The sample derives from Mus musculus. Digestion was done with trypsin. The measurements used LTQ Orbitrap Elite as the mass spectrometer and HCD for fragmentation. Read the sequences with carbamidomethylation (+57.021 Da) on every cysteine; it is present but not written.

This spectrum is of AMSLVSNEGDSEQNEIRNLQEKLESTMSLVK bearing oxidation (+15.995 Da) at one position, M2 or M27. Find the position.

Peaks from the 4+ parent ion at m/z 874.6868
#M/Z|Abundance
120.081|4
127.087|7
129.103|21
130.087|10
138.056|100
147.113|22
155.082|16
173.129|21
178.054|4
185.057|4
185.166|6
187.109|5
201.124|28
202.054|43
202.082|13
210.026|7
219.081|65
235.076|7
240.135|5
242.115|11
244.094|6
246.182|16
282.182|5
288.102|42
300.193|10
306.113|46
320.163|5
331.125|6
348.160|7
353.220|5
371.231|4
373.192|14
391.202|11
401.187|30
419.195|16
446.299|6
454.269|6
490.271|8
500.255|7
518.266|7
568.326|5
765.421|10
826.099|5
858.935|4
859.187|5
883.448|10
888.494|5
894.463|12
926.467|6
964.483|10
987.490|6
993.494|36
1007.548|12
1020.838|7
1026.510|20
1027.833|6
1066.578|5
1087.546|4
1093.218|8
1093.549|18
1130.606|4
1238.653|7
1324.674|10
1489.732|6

The position is M2, as in AM(+15.99)SLVSNEGDSEQNEIRNLQEKLESTMSLVK. Fits M2, not M27: b2 at 219.081, b3 at 306.113 and y26^3+ at 993.494.

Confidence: 0.99
Annotation: y1-H2O at 129.103, y1-NH3 at 130.087, y1 at 147.113, b2-CH4SO at 155.082, int. SL-CO at 173.129, int. VS at 187.109, int. SL at 201.124, int. SN at 202.082, b2 at 219.081, int. M(+15.99)S at 235.076, b3-CH4SO at 242.115, int. NE at 244.094, y2 at 246.182, int. SLV-H2O at 282.182, b3-H2O at 288.102, int. SLV at 300.193, b3 at 306.113, int. SNE at 331.125, int. M(+15.99)SL at 348.160, int. EKL-H2O at 353.220, int. EKL at 371.231, a4 at 391.202, b4-H2O at 401.187, b4 at 419.195, y4 at 446.299, b5-CH4SO at 454.269, a5 at 490.271, b5-H2O at 500.255, b5 at 518.266, y10^2+ at 568.326, y7 at 765.421, y21^3+ at 826.099, y23^3+ at 883.448, y15^2+ at 888.494, y8 at 894.463, y24^3+ at 926.467, y25^3+ at 964.483, y26^3+ at 993.494, y9 at 1007.548, y27^3+ at 1026.510, y18^2+ at 1066.578, y29^3+ at 1093.218, y29^3+ isotope at 1093.549, y19^2+ at 1130.606, y21^2+ at 1238.653, y23^2+ at 1324.674, y26^2+ at 1489.732